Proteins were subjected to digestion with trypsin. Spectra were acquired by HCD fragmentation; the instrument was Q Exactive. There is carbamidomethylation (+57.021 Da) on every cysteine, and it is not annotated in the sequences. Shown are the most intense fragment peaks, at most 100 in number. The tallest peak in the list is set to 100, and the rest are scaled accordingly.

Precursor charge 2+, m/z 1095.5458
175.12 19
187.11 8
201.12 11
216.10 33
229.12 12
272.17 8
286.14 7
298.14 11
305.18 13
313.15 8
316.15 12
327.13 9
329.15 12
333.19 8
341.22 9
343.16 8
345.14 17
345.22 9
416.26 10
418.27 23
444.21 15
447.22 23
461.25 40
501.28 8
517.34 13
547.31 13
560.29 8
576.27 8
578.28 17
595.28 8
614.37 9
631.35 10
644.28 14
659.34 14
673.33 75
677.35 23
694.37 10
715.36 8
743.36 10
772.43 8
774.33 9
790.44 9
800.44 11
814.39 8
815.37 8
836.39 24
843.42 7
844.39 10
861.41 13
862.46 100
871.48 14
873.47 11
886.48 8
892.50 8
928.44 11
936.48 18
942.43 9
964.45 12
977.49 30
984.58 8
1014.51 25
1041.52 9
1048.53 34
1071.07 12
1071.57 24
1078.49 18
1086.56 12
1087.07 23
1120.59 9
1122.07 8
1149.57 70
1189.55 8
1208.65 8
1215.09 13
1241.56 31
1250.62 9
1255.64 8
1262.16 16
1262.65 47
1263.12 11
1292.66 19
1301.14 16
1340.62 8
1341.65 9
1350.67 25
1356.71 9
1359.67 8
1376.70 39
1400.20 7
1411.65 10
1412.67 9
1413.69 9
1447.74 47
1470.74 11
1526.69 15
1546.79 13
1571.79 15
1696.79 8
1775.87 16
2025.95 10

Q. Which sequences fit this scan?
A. IDSVGGDVANLTADPAFMAGLR, 0.99

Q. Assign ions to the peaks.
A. y1+ = 175.12 | a2+ = 201.12 | b2+ = 229.12 | int(DVA) = 286.14 | b3-H2O+ = 298.14 | b3+ = 316.15 | int(VGGD) = 329.15 | int(GDVA) = 343.16 | y3+ = 345.22 | y4+ = 416.26 | y5+ = 547.31 | b7+ = 644.28 | y6+ = 694.37 | y14-H2O++ = 715.36 | b8+ = 743.36 | b9+ = 814.39 | y8+ = 862.46 | b10+ = 928.44 | y9+ = 977.49 | b11+ = 1041.52 | y10+ = 1048.53 | y11+ = 1149.57 | y12+ = 1262.65 | y13-NH3+ = 1359.67 | y13+ = 1376.70 | y14+ = 1447.74 | y18+ = 1775.87

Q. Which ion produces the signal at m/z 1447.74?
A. The signal at m/z 1447.74 is annotated y14+: the last 14 residues (ANLTADPAFMAGLR), charge 1+.

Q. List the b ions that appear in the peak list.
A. b2, b3, b7, b8, b9, b10 and b11.